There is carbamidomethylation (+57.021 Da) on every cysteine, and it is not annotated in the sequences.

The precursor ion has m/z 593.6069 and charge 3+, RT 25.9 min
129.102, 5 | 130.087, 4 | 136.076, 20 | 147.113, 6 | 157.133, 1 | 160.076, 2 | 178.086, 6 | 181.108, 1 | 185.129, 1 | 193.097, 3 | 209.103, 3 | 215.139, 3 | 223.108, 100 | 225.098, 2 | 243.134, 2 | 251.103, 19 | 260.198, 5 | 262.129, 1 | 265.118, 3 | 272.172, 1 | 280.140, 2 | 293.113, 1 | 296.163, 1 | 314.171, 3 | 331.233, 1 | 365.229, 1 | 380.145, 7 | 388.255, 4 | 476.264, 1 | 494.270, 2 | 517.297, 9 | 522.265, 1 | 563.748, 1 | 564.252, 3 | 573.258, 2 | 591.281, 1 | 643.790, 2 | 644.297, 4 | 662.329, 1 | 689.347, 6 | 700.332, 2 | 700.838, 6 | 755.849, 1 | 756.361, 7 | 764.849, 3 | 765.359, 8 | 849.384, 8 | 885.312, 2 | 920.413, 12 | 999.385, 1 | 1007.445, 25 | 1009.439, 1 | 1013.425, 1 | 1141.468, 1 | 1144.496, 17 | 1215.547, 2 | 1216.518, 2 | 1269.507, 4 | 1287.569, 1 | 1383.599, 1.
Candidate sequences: {"SYELAAHSACGDEGALK": 0.99}
Modified residues: only the fixed ones; Calculated mass: 1777.7941 Da; Error: +2.7 ppm; Backbone bonds with an ion: 14 of 16; From protein: Uncharacterized protein (SMACR_03765, A0A8S8ZII6); Location: 38-54; Species: Sordaria macrospora; Observed mass: 1777.799 Da
Fragment assignments: {"147.11": "y1", "260.20": "y2", "331.23": "y3", "388.26": "y4", "517.30": "y5", "689.35": "y7", "849.38": "y8", "920.41": "y9", "1007.45": "y10", "1144.50": "y11", "1215.55": "y12", "643.79": "y13^2", "700.33": "y14^2", "764.85": "y15^2", "251.10": "b2", "380.15": "b3", "129.10": "y1-18", "130.09": "y1-17", "563.75": "y11-18^2", "755.85": "y15-18^2", "223.11": "a2", "157.13": "LA-28 internal", "181.11": "AH-28 internal", "185.13": "LA internal", "209.10": "AH internal", "215.14": "EL-28 internal", "225.10": "HS internal", "243.13": "EL internal", "265.12": "YE-28 internal", "280.14": "AAH internal", "293.11": "YE internal", "314.17": "ELA internal", "136.08": "imm. Y"}

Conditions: The sample is from Sordaria macrospora. Sample conditions: strain: R19027 (wild type); genotype: wild type; genome: PRJNA391581; material: mycelium; time: 7 days; medium: BMM liquid medium; method: trypsin digestion, pH 8. Proteins were cut into peptides with trypsin.